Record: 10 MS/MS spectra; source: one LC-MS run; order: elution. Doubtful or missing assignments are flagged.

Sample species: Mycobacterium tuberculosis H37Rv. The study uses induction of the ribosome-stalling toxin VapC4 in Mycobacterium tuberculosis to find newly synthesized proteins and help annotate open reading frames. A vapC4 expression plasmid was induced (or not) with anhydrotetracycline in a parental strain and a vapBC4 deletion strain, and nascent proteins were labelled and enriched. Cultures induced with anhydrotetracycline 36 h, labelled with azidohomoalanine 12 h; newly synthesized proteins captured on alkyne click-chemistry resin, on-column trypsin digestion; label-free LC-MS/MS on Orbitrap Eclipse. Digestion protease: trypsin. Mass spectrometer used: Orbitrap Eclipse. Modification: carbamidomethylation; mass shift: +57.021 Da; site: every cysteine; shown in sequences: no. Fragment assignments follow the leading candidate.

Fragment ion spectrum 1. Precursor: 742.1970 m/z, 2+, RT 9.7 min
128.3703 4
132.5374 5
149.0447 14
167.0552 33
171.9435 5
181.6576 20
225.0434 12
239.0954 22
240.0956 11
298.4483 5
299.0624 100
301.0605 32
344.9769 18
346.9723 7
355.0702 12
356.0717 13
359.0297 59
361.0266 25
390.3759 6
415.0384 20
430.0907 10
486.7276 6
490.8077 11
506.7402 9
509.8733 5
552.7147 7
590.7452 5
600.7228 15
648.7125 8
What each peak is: -
What it could be: no peptide assigned

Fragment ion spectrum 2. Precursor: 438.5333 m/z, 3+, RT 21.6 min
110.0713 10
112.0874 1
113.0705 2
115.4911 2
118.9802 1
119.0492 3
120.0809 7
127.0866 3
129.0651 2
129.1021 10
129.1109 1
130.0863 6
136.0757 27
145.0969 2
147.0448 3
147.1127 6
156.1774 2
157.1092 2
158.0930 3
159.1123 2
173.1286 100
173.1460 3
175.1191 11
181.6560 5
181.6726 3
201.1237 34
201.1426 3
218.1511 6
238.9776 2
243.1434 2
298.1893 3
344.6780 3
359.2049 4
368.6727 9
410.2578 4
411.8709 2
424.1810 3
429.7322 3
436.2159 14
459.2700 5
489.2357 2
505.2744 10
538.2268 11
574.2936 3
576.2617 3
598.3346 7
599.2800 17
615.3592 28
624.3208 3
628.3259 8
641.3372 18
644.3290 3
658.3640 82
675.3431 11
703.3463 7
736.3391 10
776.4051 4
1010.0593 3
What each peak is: -
What it could be: unassigned

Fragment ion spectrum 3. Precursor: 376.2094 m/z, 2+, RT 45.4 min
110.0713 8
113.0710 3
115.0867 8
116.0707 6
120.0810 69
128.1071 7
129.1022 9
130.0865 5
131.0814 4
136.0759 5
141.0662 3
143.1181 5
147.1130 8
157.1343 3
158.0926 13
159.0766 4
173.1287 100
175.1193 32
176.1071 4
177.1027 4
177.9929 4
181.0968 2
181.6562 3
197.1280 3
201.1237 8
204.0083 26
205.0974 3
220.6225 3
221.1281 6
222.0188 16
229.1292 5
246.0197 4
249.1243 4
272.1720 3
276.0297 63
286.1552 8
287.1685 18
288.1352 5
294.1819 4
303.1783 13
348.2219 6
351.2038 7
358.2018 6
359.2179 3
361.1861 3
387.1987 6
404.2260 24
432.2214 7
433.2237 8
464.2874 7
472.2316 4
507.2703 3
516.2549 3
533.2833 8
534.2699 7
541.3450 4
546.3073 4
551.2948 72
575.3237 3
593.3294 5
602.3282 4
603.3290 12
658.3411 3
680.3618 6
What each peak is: y1+ = 175.12, y3+ = 303.18, y4+ = 404.23, y5+ = 551.29, b2+ = 201.12, y1-NH3+ = 158.09, y2-NH3+ = 229.13, y3-NH3+ = 286.16, y4-NH3+ = 387.20, y5-H2O+ = 533.28, y5-NH3+ = 534.27, a2+ = 173.13, FT-CO internal = 221.13, FT internal = 249.12, imm(F) = 120.08
What it could be:
1. SIFTGAR, probability 0.75
Another precursor seems to contribute: ASELGFK (2+), giving y1+ = 147.11, b2+ = 159.08, y2+ = 294.18, y3+ = 351.20, y4+ = 464.29, y5+ = 593.33, y6+ = 680.36

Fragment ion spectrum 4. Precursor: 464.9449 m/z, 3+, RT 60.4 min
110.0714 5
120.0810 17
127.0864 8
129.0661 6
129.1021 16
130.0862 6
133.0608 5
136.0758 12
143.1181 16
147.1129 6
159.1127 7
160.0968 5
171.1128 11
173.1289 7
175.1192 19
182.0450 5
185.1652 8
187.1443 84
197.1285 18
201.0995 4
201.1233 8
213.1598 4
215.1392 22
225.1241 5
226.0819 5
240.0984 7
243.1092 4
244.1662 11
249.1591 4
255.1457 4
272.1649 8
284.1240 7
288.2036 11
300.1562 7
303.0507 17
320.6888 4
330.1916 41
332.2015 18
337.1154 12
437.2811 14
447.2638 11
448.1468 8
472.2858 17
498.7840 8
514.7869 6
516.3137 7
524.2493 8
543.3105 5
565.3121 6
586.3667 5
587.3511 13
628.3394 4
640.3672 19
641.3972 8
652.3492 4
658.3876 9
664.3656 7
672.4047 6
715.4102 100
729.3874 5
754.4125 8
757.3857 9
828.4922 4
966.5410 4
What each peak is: -
What it could be: no confident match
A peptide near this m/z would explain some peaks: TLGAAVELR (2+), giving y1+ = 175.12, b2+ = 215.14, y2+ = 288.20, y4+ = 516.31, y5+ = 587.35, y6+ = 658.39, y7+ = 715.41, y8+ = 828.49

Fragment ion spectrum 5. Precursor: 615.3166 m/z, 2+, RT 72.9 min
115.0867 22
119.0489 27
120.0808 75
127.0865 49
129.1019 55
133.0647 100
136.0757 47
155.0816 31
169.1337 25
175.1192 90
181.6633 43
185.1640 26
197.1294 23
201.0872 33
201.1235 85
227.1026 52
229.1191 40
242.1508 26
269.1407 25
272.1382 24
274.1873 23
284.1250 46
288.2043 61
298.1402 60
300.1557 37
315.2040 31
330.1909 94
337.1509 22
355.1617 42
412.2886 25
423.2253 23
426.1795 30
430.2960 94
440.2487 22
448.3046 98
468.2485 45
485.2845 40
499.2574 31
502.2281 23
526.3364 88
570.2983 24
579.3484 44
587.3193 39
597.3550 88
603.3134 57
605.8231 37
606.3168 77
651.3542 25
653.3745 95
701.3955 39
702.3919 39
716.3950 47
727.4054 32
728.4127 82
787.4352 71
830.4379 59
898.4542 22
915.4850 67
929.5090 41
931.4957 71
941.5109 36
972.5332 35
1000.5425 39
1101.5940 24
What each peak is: y1+ = 175.12, y2+ = 274.19, y5+ = 603.31, y6+ = 716.40, y7+ = 787.44, y8+ = 915.49, y8-NH3+ = 898.45, b3-NH3+ = 426.18, precursor-H2O++ = 606.32
What it could be:
1. QWQALAEEVR, probability 0.95

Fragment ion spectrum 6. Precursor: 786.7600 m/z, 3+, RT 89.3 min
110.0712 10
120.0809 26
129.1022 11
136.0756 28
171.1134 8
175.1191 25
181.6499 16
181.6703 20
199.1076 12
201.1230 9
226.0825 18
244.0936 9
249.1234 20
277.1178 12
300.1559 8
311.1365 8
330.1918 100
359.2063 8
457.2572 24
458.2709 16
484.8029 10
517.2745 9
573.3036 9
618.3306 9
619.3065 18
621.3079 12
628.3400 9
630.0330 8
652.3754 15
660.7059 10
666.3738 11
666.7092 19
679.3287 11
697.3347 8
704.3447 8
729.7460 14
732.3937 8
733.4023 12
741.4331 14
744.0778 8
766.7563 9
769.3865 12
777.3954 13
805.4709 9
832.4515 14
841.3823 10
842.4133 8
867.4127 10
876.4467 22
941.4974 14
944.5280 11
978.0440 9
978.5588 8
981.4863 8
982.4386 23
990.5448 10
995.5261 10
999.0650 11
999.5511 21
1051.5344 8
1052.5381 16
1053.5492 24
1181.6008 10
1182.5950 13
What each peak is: -
What it could be: none found

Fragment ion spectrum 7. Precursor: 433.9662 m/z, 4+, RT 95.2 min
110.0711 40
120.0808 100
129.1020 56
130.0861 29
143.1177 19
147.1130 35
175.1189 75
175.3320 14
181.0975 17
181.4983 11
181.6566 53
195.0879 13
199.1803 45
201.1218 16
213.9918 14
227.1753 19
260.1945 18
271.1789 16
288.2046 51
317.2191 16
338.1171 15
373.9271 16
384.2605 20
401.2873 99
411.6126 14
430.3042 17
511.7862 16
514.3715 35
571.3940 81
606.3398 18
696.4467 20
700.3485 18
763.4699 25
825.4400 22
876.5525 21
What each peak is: -
What it could be: unassigned

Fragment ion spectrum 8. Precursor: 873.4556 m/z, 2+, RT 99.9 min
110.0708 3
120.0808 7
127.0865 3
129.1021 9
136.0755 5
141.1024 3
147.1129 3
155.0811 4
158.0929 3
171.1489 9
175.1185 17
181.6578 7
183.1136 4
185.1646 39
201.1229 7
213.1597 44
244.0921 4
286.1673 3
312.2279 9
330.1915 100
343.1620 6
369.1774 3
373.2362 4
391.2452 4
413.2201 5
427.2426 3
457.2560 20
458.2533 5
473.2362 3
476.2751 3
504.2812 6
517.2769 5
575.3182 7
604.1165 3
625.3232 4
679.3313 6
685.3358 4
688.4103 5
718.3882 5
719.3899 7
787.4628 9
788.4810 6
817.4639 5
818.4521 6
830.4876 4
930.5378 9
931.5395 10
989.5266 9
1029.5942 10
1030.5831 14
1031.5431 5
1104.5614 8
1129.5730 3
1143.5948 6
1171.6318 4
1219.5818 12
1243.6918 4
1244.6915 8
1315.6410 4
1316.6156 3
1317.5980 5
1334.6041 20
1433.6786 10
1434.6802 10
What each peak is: y1+ = 175.12, y4+ = 504.28, y5+ = 575.32, y6+ = 688.41, y7+ = 787.46, y9+ = 989.53, y10+ = 1104.56, y11+ = 1219.58, y12+ = 1334.60, y13+ = 1433.68, b2+ = 213.16, b3+ = 312.23, y1-NH3+ = 158.09, y12-H2O+ = 1316.62, y12-NH3+ = 1317.60, a2+ = 185.16, y13+ isotope = 1434.68
What it could be:
1. VLVVDDDSDVLASLER via the M+1 peak, probability 0.90

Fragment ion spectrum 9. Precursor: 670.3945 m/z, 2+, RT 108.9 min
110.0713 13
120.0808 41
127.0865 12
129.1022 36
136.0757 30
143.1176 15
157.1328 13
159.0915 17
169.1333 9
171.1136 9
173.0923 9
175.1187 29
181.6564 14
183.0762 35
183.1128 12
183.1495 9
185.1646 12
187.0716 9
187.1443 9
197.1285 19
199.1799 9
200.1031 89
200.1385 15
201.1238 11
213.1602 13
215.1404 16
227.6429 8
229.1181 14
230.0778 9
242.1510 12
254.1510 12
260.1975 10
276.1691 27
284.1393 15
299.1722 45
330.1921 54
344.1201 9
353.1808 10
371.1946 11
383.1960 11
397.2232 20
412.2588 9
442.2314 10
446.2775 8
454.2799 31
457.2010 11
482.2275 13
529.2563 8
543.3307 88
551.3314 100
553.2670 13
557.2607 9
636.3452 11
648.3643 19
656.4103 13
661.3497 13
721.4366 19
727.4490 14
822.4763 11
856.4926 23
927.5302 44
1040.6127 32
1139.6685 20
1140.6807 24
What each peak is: -
What it could be: no peptide assigned
A peptide near this m/z would explain some peaks: AQVLAEALPWLK (2+), giving b2+ = 200.10, y2+ = 260.20, b3+ = 299.17, b4+ = 412.26, y3+ = 446.28, y4+ = 543.33, y5+ = 656.41, y6+ = 727.45, y7+ = 856.49, y8+ = 927.53, y9+ = 1040.61

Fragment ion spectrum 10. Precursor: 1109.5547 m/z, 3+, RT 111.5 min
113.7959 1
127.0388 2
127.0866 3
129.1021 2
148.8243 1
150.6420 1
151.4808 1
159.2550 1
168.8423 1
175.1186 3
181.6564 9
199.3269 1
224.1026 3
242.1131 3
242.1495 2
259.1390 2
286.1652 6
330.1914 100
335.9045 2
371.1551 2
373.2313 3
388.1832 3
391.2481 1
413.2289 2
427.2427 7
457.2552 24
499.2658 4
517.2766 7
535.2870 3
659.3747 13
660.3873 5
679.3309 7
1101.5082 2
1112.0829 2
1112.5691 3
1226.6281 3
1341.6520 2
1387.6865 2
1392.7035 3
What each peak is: -
What it could be: none found